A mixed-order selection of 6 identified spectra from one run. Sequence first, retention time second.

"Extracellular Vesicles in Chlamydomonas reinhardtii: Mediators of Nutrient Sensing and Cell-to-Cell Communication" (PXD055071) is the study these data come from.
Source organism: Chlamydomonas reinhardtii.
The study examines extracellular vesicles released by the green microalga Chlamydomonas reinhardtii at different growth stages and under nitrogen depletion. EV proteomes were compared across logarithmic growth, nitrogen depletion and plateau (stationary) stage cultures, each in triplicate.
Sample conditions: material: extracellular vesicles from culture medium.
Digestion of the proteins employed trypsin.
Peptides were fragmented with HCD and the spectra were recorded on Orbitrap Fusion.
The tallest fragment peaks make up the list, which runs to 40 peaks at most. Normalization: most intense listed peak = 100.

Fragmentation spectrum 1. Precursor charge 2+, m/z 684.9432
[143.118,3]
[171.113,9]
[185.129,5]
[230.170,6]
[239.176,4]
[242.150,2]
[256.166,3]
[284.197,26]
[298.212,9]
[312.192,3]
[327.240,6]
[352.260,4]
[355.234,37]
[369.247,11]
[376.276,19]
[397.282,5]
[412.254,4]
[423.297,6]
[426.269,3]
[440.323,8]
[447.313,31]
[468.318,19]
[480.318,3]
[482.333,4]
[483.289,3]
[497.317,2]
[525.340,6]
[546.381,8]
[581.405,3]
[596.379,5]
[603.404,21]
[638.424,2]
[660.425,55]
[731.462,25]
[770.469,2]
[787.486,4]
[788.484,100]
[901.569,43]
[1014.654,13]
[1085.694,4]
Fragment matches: 788.484: y7; 660.425: y5; 901.569: y8; 355.234: b4; 447.313: y2; 284.197: b3; 731.462: y6; 603.404: y4; 468.318: b5; 376.276: y1; 1014.654: y9; 298.212: int LAL; 171.113: b2; 440.323: a5; 546.381: y3; 230.170: tag ion; 327.240: a4; 397.282: int VLAL; 185.129: int LA; 1085.694: y10; 143.118: a2; 581.405: b6; 638.424: b7; 242.150: int LGA
Proposed sequence: AVLALLGAGGVAK(tmt) (confident, 99%)
Eluted at 28.4 min

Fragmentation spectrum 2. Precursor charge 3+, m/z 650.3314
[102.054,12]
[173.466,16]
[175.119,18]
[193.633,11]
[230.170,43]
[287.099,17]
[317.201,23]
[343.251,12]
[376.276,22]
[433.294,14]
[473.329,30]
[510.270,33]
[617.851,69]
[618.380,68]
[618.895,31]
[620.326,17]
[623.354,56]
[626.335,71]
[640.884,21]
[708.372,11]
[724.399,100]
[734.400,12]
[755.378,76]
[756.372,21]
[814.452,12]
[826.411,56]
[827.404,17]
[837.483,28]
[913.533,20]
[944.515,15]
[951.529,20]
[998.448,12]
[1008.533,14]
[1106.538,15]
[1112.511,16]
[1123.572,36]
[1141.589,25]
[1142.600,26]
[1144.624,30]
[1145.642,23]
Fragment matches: 724.399: y6; 755.378: b5; 626.335: b4; 623.354: y5; 826.411: b6; 230.170: tag ion; 1123.572: y10; 510.270: y4; 837.483: y7; 317.201: b1; 951.529: y8; 175.119: y1; 287.099: int N(deam)GN; 1112.511: b9; 1106.538: y10-NH3; 1008.533: y9; 998.448: b8; 102.054: imm(E)
Proposed sequence: (tmt)-SPPDEAN(deam)GNLTLATYR (probable, 95%)
Eluted at 19.7 min

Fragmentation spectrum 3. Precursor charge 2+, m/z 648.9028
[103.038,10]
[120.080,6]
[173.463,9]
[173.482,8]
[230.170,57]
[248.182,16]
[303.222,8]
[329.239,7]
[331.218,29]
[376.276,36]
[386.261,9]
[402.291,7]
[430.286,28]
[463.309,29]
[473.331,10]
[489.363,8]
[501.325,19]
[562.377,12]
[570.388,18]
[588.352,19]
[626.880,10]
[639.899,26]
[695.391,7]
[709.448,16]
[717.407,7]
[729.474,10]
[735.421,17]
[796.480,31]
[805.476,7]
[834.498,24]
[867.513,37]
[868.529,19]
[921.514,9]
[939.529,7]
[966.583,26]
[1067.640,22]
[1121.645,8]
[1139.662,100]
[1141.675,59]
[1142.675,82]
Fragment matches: 230.170: tag ion; 867.513: y6; 376.276: y1; 796.480: y5; 331.218: b1; 463.309: y2; 430.286: b2; 966.583: y7; 639.899: p-H2O++; 834.498: b6; 588.352: b4; 501.325: b3; 735.421: b5; 709.448: y4; 562.377: y3; 473.331: a3; 921.514: b7; 303.222: a1; 717.407: b5-H2O; 402.291: a2; 120.080: imm(F)
Proposed sequence: (tmt)-TVASFVSK(tmt) (confident, 99%)
Eluted at 21.9 min

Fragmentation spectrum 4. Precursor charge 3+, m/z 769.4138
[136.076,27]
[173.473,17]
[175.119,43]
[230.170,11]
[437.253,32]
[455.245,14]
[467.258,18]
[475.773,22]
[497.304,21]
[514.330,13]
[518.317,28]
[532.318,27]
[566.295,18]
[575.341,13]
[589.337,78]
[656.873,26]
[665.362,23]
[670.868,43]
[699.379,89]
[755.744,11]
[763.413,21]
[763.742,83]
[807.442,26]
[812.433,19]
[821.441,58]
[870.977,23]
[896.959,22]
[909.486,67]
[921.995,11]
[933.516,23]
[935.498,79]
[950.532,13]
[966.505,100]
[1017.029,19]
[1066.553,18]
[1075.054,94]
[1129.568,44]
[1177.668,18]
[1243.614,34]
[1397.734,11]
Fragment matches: 966.505: y8; 699.379: b11++; 763.742: p-NH3+++; 935.498: b15++; 589.337: b9++; 909.486: y7; 821.441: b13++; 1129.568: y9; 175.119: y1; 670.868: b10++; 1243.614: y10; 437.253: y3; 136.076: imm(Y); 532.318: b8++; 870.977: b14++; 665.362: y5; 933.516: b7-NH3; 896.959: y16++; 475.773: b7++; 763.413: p-H2O+++; 497.304: b2-NH3; 1017.029: b16++; 812.433: y6; 1066.553: b17++; 467.258: b7-NH3++; 1177.668: b9; 566.295: y4; 455.245: y7++; 514.330: b2; 950.532: b7; 230.170: tag ion
Proposed sequence: (tmt)-QRPPNAGLNYGPFVEYVR (confident, 99%)
Eluted at 26.7 min

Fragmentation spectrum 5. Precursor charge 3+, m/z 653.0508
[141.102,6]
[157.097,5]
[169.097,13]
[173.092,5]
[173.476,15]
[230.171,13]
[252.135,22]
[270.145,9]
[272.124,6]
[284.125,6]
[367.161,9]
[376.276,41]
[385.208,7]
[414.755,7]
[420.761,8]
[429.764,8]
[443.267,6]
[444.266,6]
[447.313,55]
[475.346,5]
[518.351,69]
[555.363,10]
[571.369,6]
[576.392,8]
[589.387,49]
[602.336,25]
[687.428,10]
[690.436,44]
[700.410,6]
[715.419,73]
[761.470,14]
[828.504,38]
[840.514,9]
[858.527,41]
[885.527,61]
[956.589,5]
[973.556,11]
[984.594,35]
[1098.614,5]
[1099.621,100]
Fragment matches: 1099.621: b9; 715.419: b5; 518.351: y3; 885.527: b7; 447.313: y2; 589.387: y4; 690.436: y5; 858.527: y7; 376.276: y1; 828.504: b6; 984.594: b8; 602.336: b4; 252.135: int PAT-H2O; 761.470: y6; 230.171: tag ion; 169.097: int PA; 973.556: y8; 687.428: a5; 840.514: y7-H2O; 270.145: int PAT; 420.761: y7-H2O++; 429.764: y7++; 385.208: int LGVD; 444.266: b2; 272.124: int GVD; 284.125: int DPA; 141.102: int PA-CO; 173.092: int AT; 157.097: int GV
Proposed sequence: (tmt)-VDTGILGVDPATAAAK(tmt) (confident, 99%)
Eluted at 28.3 min

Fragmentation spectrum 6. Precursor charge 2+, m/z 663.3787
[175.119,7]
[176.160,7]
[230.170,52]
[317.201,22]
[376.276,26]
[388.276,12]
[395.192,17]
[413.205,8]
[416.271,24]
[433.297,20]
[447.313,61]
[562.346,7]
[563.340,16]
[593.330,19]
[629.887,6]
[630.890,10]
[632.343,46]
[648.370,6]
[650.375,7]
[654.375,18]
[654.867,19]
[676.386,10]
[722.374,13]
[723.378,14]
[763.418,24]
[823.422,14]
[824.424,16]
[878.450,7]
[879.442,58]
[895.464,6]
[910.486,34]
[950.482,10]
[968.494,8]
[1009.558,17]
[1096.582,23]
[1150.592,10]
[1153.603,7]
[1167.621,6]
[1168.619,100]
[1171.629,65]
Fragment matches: 447.313: y2; 879.442: b6; 230.170: tag ion; 910.486: y6; 376.276: y1; 763.418: y5; 416.271: b2; 317.201: b1; 654.867: p-NH3++; 654.375: p-H2O++; 1009.558: y7; 563.340: b3; 388.276: a2; 950.482: b7; 676.386: y4; 562.346: y3; 650.375: b4
Proposed sequence: (tmt)-SVFSNDAK(tmt) (confident, 99%)
Eluted at 15.3 min